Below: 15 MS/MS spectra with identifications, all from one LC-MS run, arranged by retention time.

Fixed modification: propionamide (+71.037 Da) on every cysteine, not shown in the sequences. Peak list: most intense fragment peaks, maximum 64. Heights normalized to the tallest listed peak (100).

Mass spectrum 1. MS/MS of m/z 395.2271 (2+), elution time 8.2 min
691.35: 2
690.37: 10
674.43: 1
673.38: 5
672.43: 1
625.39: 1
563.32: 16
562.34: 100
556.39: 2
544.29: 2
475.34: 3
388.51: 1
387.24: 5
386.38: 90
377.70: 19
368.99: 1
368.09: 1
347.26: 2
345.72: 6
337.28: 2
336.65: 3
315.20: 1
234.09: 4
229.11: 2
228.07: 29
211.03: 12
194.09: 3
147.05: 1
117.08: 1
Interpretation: VQSQLSK
P(correct): 99%
Identified fragments:
- y2, 234.09
- y3, 347.26
- y4, 475.34
- y5, 562.34
- y6, 690.37
- y6++, 345.72
- b2, 228.07
- b5, 556.39
- y6-NH3, 673.38
- y6-H2O++, 336.65
- b2-NH3, 211.03
- parent-H2O++, 386.38
- y5 13C, 563.32
- y6-NH3 13C, 674.43
- y6 13C, 691.35

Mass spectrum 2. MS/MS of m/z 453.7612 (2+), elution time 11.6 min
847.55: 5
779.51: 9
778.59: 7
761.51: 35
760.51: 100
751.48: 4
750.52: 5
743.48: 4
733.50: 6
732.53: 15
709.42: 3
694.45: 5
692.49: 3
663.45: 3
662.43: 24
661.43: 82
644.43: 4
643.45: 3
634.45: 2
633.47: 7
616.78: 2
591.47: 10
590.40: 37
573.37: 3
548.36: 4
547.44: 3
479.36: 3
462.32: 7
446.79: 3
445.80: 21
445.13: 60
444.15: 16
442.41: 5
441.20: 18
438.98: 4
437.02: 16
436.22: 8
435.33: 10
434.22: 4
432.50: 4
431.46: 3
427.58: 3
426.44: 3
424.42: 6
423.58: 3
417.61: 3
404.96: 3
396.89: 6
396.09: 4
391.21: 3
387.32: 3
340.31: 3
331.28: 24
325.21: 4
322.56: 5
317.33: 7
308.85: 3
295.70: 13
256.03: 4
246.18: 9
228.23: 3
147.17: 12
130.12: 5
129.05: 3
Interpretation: RSFAQAVK
P(correct): 99%
Identified fragments:
- y1, 147.17
- y2, 246.18
- y3, 317.33
- y7, 750.52
- b3, 391.21
- b4, 462.32
- b5, 590.40
- b5++, 295.70
- b6, 661.43
- b6++, 331.28
- b7, 760.51
- y1-NH3, 130.12
- y2-H2O, 228.23
- b5-NH3, 573.37
- b6-H2O, 643.45
- b6-NH3, 644.43
- b7-NH3, 743.48
- a7 or y7-H2O, 732.53
- parent-H2O++, 445.13
- b5 13C, 591.47
- b6 13C, 662.43
- b7 13C, 761.51

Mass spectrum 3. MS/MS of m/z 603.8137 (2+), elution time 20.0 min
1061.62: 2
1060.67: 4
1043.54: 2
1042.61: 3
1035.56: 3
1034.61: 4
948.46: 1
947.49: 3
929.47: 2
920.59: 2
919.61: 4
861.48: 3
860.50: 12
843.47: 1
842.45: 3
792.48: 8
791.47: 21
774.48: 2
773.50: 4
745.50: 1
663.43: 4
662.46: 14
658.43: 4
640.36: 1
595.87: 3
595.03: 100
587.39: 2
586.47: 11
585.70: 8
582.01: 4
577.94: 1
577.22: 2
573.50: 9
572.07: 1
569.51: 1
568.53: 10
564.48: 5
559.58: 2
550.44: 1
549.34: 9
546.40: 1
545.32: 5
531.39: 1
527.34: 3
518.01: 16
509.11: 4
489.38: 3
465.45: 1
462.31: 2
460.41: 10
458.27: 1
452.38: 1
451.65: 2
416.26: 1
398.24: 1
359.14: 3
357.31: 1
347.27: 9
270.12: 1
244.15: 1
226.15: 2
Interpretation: ATDKELSDSIK
P(correct): 99%
Identified fragments:
- y3, 347.27
- y4, 462.31
- y5, 549.34
- y6, 662.46
- y7, 791.47
- y8, 919.61
- y8++, 460.41
- y9, 1034.61
- y9++, 518.01
- y10++, 568.53
- b5, 545.32
- b6, 658.43
- b7, 745.50
- b8, 860.50
- b9, 947.49
- b10, 1060.67
- y7-H2O, 773.50
- b5-H2O, 527.34
- b8-H2O, 842.45
- b10-H2O, 1042.61
- parent-H2O++, 595.03
- b5 13C, 546.40
- y5 13C, 550.44
- y6 13C, 663.43
- y7 13C, 792.48
- b8 13C, 861.48
- y8 13C, 920.59
- b9 13C, 948.46
- y9 13C, 1035.56
- b10 13C, 1061.62

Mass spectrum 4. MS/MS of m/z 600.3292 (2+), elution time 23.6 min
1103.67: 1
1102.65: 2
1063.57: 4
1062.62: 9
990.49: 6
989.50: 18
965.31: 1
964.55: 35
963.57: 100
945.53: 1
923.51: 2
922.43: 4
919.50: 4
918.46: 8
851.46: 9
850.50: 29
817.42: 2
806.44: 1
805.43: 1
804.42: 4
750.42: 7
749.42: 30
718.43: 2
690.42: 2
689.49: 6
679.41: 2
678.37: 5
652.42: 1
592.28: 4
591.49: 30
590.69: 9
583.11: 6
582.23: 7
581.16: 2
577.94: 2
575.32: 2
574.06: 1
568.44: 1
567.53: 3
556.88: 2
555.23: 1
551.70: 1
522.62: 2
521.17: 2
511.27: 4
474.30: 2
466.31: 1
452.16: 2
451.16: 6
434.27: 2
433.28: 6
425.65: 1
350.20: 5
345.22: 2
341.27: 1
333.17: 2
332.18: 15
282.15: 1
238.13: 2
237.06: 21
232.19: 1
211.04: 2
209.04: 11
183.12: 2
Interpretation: HVITPSVQYR
P(correct): 99%
Identified fragments:
- y3, 466.31
- y6, 749.42
- y7, 850.50
- y8, 963.57
- y9, 1062.62
- b2, 237.06
- b3, 350.20
- b4, 451.16
- b3-H2O, 332.18
- b4-H2O, 433.28
- a2, 209.04
- parent-H2O++, 591.49
- b4 13C, 452.16
- y6 13C, 750.42
- y7 13C, 851.46
- y8 13C, 964.55
- y9 13C, 1063.57

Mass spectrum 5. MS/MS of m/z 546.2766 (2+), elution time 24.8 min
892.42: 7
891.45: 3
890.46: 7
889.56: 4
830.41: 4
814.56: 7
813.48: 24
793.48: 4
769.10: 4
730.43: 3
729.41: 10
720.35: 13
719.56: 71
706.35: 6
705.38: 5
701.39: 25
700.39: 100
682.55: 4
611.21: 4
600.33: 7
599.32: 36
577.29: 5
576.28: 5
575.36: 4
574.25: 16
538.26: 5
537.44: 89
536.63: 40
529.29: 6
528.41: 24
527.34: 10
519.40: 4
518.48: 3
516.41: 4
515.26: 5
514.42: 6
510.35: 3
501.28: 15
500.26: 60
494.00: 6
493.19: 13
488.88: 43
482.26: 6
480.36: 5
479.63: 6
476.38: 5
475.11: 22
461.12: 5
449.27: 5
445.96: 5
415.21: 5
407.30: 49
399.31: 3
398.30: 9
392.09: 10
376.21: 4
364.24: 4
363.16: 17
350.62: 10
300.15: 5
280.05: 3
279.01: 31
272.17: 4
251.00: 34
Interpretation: DYITVHTSR
P(correct): 99%
Identified fragments:
- y3, 363.16
- y4, 500.26
- y5, 599.32
- y6, 700.39
- y6++, 350.62
- y7, 813.48
- y7++, 407.30
- y8++, 488.88
- b2, 279.01
- b3, 392.09
- b4, 493.19
- b6, 729.41
- b7, 830.41
- y4-H2O, 482.26
- y7-H2O++, 398.30
- b5-H2O, 574.25
- a2 or y4++, 251.00
- parent-H2O++, 537.44
- b4 13C, 494.00
- y4 13C, 501.28
- b5-H2O 13C, 575.36
- y5 13C, 600.33
- y6 13C, 701.39
- b6 13C, 730.43
- y7 13C, 814.56

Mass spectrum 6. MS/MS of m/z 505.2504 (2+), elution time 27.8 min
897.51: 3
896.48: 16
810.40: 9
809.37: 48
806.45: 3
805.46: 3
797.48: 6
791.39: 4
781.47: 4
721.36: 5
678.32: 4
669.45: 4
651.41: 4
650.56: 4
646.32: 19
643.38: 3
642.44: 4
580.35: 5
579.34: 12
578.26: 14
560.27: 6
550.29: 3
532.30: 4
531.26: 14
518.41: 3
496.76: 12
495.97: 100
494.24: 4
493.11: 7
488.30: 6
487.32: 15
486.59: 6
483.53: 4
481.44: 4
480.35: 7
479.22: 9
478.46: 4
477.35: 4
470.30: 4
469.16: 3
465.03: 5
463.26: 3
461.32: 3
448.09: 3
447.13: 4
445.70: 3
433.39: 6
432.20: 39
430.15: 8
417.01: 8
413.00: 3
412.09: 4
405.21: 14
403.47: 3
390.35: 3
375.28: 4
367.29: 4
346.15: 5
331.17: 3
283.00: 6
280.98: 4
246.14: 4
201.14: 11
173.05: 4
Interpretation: ISYDVGEAR
P(correct): 99%
Identified fragments:
- y2, 246.14
- y3, 375.28
- y4, 432.20
- y5, 531.26
- y6, 646.32
- y7, 809.37
- y7++, 405.21
- y8, 896.48
- b2, 201.14
- b4, 479.22
- b5, 578.26
- y7-H2O, 791.39
- b3-H2O, 346.15
- b5-H2O, 560.27
- a2, 173.05
- a5, 550.29
- parent-H2O++, 495.97
- y4 13C, 433.39
- y5 13C, 532.30
- y7 13C, 810.40
- y8 13C, 897.51

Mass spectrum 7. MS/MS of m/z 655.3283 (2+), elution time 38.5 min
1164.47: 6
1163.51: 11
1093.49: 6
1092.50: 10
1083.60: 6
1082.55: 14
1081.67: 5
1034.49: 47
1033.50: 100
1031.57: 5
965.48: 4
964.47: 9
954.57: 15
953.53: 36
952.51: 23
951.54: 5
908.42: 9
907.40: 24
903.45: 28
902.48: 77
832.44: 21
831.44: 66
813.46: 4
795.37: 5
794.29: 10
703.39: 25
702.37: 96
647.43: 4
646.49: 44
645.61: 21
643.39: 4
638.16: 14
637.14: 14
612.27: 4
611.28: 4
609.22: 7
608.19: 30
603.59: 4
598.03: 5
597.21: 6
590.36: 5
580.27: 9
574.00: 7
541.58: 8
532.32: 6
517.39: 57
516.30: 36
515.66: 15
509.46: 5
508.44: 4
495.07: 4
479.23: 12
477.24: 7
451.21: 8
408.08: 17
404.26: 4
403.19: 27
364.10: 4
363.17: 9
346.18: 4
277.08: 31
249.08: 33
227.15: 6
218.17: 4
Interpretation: YLMAEGELGQAK
P(correct): 99%
Identified fragments:
- y2, 218.17
- y3, 346.18
- y4, 403.19
- y5, 516.30
- y7, 702.37
- y8, 831.44
- y9, 902.48
- y10, 1033.50
- y10++, 517.39
- y11++, 574.00
- b2, 277.08
- b3, 408.08
- b4, 479.23
- b5, 608.19
- b7, 794.29
- b8, 907.40
- b9, 964.47
- b10, 1092.50
- b11, 1163.51
- y8-H2O, 813.46
- b5-H2O, 590.36
- a2, 249.08
- a4, 451.21
- a5, 580.27
- parent-H2O++, 646.49
- y4 13C, 404.26
- b5 13C, 609.22
- y7 13C, 703.39
- b7 13C, 795.37
- y8 13C, 832.44
- y9 13C, 903.45
- b8 13C, 908.42
- b9 13C, 965.48
- y10 13C, 1034.49
- b10 13C, 1093.49
- b11 13C, 1164.47

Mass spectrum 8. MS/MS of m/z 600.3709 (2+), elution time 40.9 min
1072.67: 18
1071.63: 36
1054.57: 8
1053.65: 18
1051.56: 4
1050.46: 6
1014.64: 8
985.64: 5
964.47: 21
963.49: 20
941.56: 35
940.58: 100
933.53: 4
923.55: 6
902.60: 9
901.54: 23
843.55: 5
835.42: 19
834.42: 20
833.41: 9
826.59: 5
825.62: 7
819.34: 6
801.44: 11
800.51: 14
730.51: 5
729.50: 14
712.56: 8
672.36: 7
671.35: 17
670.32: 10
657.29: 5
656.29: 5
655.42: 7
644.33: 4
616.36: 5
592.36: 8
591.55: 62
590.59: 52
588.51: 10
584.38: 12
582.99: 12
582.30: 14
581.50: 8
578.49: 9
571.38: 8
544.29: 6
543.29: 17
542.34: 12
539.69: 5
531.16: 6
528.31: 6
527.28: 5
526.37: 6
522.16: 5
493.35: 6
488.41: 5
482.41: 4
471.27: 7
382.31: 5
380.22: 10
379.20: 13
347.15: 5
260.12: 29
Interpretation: KGITAIQLDLK
P(correct): 99%
Identified fragments:
- y2, 260.12
- y4, 488.41
- y5, 616.36
- y6, 729.50
- y7, 800.51
- y8, 901.54
- y9, 1014.64
- y10, 1071.63
- b6, 584.38
- b8, 825.62
- b9, 940.58
- b10, 1053.65
- b4-H2O, 382.31
- b9-NH3, 923.55
- parent-H2O++, 591.55
- y6 13C, 730.51
- b8 13C, 826.59
- y8 13C, 902.60
- b9 13C, 941.56
- b10 13C, 1054.57
- y10 13C, 1072.67

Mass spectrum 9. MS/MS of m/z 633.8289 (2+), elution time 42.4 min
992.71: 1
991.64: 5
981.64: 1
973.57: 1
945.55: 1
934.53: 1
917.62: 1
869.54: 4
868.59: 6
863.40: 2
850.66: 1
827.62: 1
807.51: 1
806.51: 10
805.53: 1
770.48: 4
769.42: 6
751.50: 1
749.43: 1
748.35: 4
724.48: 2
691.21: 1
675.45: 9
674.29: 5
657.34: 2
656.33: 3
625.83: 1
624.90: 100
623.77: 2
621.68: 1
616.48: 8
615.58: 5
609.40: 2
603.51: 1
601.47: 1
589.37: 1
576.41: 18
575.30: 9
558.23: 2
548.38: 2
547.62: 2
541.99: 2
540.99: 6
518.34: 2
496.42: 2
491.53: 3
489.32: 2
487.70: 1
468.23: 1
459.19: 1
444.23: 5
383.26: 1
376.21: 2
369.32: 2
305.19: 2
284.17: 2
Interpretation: QFGQMVSLAGTK
P(correct): 99%
Identified fragments:
- y4, 376.21
- y6, 576.41
- y7, 675.45
- y8, 806.51
- y10++, 496.42
- b4-NH3, 444.23
- b5-NH3, 575.30
- b6-NH3, 674.29
- parent-H2O++, 624.90
- y8 13C, 807.51

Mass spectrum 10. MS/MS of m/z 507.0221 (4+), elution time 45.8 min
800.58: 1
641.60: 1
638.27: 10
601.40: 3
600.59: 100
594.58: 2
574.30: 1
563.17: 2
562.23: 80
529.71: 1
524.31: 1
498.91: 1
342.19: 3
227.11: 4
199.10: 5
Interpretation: LLDPPLHEFVPHQQQAR
P(correct): 90%
Identified fragments:
- y14+++, 562.23
- y15+++, 600.59
- y16+++, 638.27
- b2, 227.11
- b3, 342.19
- a2, 199.10

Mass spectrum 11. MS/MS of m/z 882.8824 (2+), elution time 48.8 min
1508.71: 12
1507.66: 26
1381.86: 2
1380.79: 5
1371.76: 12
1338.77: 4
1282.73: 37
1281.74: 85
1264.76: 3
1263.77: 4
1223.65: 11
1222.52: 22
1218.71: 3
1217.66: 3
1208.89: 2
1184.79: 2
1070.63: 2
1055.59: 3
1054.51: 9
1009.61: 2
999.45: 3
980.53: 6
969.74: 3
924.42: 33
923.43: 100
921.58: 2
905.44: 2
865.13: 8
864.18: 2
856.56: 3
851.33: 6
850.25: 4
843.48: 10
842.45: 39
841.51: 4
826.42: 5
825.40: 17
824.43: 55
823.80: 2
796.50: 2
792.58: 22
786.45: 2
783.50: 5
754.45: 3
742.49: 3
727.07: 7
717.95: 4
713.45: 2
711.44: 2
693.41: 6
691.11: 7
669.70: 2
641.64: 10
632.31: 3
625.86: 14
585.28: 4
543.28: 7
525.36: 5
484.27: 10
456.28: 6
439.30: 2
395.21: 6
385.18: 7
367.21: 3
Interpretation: EKPGMPAMPPGGGMGGMY
P(correct): 90%
Identified fragments:
- y10, 923.43
- y11, 1054.51
- y13, 1222.52
- y16, 1507.66
- b5, 543.28
- b7, 711.44
- b8, 842.45
- b14, 1338.77
- b17++, 792.58
- y10-H2O, 905.44
- b4-NH3, 395.21
- b5-H2O, 525.36
- b7-H2O, 693.41
- b8-H2O, 824.43
- b9-H2O, 921.58
- b8 13C, 843.48
- y10 13C, 924.42
- y11 13C, 1055.59
- y13 13C, 1223.65
- y16 13C, 1508.71

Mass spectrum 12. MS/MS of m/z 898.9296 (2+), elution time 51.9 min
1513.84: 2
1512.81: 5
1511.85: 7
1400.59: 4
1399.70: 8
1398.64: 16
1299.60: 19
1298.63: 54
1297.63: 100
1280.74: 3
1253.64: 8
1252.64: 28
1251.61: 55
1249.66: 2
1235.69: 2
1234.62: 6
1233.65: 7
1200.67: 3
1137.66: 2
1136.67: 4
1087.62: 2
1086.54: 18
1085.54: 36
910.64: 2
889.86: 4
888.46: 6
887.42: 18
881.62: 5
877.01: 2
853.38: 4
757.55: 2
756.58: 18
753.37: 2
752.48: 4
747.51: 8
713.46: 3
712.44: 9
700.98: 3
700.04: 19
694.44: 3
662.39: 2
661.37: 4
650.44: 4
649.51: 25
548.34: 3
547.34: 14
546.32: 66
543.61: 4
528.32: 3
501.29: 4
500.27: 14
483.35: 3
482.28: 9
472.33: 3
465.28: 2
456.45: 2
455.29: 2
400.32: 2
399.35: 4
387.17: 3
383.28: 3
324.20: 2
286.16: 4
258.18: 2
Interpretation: WVLTPDPTPEDPGNMK
P(correct): 99%
Identified fragments:
- y5, 546.32
- y6, 661.37
- y8, 887.42
- y10, 1085.54
- y11, 1200.67
- y12, 1297.63
- y12++, 649.51
- y13, 1398.64
- y13++, 700.04
- y14, 1511.85
- y14++, 756.58
- b2, 286.16
- b3, 399.35
- b4, 500.27
- b6, 712.44
- b8, 910.64
- b10, 1136.67
- b11, 1251.61
- y5-H2O, 528.32
- b4-H2O, 482.28
- b6-H2O, 694.44
- b11-H2O, 1233.65
- a2, 258.18
- a4, 472.33
- b4 13C, 501.29
- y5 13C, 547.34
- y6 13C, 662.39
- b6 13C, 713.46
- y8 13C, 888.46
- y10 13C, 1086.54
- b10 13C, 1137.66
- b11 13C, 1252.64
- y12 13C, 1298.63
- y13 13C, 1399.70
- y14 13C, 1512.81

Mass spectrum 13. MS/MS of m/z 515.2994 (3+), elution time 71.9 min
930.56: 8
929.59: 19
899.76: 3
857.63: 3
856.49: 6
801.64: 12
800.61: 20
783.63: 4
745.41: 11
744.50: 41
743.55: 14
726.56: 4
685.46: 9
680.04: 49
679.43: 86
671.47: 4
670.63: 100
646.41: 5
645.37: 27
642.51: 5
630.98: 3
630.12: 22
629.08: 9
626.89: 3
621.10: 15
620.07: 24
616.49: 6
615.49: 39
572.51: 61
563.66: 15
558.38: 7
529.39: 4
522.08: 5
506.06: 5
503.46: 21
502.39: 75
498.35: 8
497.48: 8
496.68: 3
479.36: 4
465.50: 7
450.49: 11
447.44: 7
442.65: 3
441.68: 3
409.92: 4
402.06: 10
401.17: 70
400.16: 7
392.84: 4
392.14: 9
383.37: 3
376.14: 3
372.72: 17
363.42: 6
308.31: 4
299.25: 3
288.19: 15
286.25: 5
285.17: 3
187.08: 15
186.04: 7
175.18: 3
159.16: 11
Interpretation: SVVDPFVGQLTILR
P(correct): 99%
Identified fragments:
- y1, 175.18
- y2, 288.19
- y4, 502.39
- y5, 615.49
- y5++, 308.31
- y6, 743.55
- y7, 800.61
- y8, 899.76
- y8++, 450.49
- y11++, 630.12
- y12++, 679.43
- b2, 187.08
- b3, 286.25
- b5, 498.35
- b6, 645.37
- b7, 744.50
- b7++, 372.72
- b9, 929.59
- b9++, 465.50
- b10++, 522.08
- b12++, 629.08
- b13++, 685.46
- y12-H2O++, 670.63
- b12-H2O++, 620.07
- a2, 159.16
- y10++ or b11++, 572.51
- y4 13C, 503.46
- y5 13C, 616.49
- b6 13C, 646.41
- b7 13C, 745.41
- y7 13C, 801.64
- b9 13C, 930.56

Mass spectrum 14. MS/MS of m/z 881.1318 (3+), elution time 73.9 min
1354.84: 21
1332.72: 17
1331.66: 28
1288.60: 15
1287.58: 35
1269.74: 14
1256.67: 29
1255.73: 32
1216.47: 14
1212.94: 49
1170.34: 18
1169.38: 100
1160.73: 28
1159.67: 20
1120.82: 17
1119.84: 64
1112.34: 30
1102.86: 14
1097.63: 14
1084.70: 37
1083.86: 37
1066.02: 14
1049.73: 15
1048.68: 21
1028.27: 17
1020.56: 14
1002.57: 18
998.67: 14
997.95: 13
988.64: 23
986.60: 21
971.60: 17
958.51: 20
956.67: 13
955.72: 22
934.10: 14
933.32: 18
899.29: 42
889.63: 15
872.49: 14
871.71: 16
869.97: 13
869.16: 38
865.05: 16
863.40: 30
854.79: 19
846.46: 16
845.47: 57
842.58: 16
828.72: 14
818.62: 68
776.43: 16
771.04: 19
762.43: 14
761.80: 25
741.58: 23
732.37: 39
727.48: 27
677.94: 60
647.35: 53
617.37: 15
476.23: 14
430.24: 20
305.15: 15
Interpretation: WSVTLGTGGSAQAAPEGLLLDAAAVSAK
P(correct): 90%
Identified fragments:
- y3, 305.15
- y7, 617.37
- y8, 732.37
- y9, 845.47
- y10, 958.51
- y14, 1354.84
- y14++, 677.94
- y23++, 1028.27
- b13, 1216.47
- b14, 1287.58
- b18++, 842.58
- b19++, 899.29
- b20++, 955.72
- b22++, 1048.68
- b23++, 1083.86
- b24++, 1119.84
- b25++, 1169.38
- b26++, 1212.94
- y9 13C, 846.46
- b14 13C, 1288.60

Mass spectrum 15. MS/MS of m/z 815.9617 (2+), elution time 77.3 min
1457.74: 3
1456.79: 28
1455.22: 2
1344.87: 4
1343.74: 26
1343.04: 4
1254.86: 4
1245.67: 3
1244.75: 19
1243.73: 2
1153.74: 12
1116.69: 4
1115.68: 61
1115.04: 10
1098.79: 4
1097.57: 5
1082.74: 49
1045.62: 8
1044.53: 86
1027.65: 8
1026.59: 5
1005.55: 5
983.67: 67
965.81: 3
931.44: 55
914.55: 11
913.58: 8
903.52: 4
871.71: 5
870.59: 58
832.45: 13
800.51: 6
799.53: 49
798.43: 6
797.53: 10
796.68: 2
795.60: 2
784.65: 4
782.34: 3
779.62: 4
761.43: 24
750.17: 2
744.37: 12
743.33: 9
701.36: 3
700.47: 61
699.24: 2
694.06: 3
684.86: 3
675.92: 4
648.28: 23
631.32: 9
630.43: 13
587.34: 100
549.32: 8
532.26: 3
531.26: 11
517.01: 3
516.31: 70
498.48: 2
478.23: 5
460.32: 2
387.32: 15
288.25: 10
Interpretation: DFNTAVLAVLAEVIR
P(correct): 99%
Identified fragments:
- y2, 288.25
- y3, 387.32
- y4, 516.31
- y5, 587.34
- y6, 700.47
- y7, 799.53
- y8, 870.59
- y9, 983.67
- y10, 1082.74
- y11, 1153.74
- y12, 1254.86
- y13++, 684.86
- b4, 478.23
- b5, 549.32
- b6, 648.28
- b7, 761.43
- b8, 832.45
- b9, 931.44
- b10, 1044.53
- b11, 1115.68
- b12, 1244.75
- b13, 1343.74
- b14, 1456.79
- b4-H2O, 460.32
- b5-H2O, 531.26
- b6-H2O, 630.43
- b7-H2O, 743.33
- b7-NH3, 744.37
- b9-H2O, 913.58
- b9-NH3, 914.55
- b10-H2O, 1026.59
- b10-NH3, 1027.65
- b11-H2O, 1097.57
- a9, 903.52
- y6 13C, 701.36
- y7 13C, 800.51
- y8 13C, 871.71
- b10 13C, 1045.62
- b11 13C, 1116.69
- b12 13C, 1245.67
- b13 13C, 1344.87
- b14 13C, 1457.74

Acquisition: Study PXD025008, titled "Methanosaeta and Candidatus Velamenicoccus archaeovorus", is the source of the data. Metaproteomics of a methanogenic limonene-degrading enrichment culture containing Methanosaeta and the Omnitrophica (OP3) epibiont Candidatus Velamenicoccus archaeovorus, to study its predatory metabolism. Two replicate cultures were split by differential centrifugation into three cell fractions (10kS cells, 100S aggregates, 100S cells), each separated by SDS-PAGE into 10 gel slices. Differential ultracentrifugation (10 000 S and 100 S), protein extraction, SDS-PAGE with 10 slices per lane, in-gel trypsin digestion, C18 ZipTip cleanup, Easy-nLC II nano-HPLC with LTQ Orbitrap Velos MS/MS. Conditions of this sample: run type: fraction series; organism: Methanosaeta and Candidatus Velamenicoccus archaeovorus (enrichment culture); material: cells; medium: methanogenic medium with limonene as carbon source; extract: 10 000 S pellet (10kS cells); fraction: gel slice 04. Peptides were generated by digestion with trypsin. Run on LTQ Orbitrap Velos, fragmented with CID. Fragment masses are of low resolution, good to about 0.5 m/z.